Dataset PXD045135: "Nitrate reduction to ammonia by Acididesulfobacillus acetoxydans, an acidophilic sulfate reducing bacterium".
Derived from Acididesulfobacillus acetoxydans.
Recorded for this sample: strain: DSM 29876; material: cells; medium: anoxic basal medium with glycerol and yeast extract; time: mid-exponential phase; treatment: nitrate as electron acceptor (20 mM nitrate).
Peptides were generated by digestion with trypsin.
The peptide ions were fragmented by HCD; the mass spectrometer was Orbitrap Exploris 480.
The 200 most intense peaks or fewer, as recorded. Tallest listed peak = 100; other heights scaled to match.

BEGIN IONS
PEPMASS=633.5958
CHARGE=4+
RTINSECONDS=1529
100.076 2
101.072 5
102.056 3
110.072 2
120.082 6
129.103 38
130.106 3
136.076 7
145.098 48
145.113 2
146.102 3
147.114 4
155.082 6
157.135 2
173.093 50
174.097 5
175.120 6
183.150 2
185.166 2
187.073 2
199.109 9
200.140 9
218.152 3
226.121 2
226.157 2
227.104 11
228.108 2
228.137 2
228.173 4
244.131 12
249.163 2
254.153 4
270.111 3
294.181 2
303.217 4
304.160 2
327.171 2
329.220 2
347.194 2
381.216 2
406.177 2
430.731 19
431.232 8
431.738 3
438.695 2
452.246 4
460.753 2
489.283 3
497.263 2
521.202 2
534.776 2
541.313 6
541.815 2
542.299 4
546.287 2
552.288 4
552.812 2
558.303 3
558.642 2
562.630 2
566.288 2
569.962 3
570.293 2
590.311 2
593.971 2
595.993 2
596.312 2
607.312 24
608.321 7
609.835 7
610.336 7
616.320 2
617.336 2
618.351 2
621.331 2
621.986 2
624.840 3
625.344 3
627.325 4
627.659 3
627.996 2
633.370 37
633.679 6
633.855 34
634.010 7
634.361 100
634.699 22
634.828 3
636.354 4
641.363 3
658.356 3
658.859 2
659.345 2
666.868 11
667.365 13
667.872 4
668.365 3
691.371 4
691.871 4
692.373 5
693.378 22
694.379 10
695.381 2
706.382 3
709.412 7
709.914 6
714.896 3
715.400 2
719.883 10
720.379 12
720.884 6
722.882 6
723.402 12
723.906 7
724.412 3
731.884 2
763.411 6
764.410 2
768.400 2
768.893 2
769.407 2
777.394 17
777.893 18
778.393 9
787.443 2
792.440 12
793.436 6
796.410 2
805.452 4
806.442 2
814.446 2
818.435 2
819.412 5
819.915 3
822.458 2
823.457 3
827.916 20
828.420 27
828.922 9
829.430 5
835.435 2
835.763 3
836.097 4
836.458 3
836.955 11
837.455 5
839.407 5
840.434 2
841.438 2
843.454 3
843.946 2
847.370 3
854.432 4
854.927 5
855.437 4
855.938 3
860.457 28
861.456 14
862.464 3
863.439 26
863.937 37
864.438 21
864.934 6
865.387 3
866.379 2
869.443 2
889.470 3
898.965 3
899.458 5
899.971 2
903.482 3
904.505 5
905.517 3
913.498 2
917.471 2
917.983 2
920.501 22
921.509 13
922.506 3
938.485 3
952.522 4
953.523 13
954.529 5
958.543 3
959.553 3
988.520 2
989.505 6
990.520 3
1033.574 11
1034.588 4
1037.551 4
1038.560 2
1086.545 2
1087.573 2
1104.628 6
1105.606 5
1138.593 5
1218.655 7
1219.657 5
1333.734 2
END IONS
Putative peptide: VKTYEAIVKGENIPEPGVPESFK
How sure: near certain, 99%
Modified residues: none
Chemical formula: C116H183N27O36
Precursor error: +8.8 ppm
Explained intensity: 25%
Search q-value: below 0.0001
From protein: DNA-directed RNA polymerase subunit beta (rpoB, A0A8S0VVU2)
Residues: 1011-1033
Order not shown by the fragments: V1-K2, Y4-E5, K9-E11, P19-E20
Assignments:
y1: 147.11
y2: 294.18
y3: 381.22
y5: 607.31
y5^2: 304.16
y6: 706.38
y7: 763.41
y8: 860.46
y8^2: 430.73
y9: 989.51
y10: 1086.55
y17^2: 920.50
b2: 228.17
b3: 329.22
b5: 621.33
b6: 692.37
b7: 805.45
b8: 904.51
b11: 1218.66
b11^2: 609.84
b12^2: 666.87
b13^2: 723.40
b15^2: 836.46
b17^2: 913.50
y1-H2O: 129.10
y10-H2O^2: 534.78
b7-H2O: 787.44
b12-NH3^2: 658.36
b13-NH3^2: 714.90
int. PGV: 254.15
imm(E): 102.06
imm(F): 120.08
imm(Y): 136.08
y1-H2O M+1: 130.11
y8^2 M+1: 431.23
y8^2 M+2: 431.74
y5 M+1: 608.32
b11^2 M+1: 610.34
b12-NH3^2 M+1: 658.86
b12^2 M+1: 667.37
b12^2 M+2: 667.87
b13-NH3^2 M+1: 715.40
b13^2 M+1: 723.91
b13^2 M+2: 724.41
y7 M+1: 764.41
y8 M+1: 861.46
y8 M+2: 862.46
b11 M+1: 1219.66
Apparently also in the isolation window: TAATDGYNAIQVGFGEKR (3+, m/z 633.32): b2 173.09, y1 175.12, b3 244.13, y2 303.22, y4 489.28, y5 636.35, y7 792.44, y10 1104.63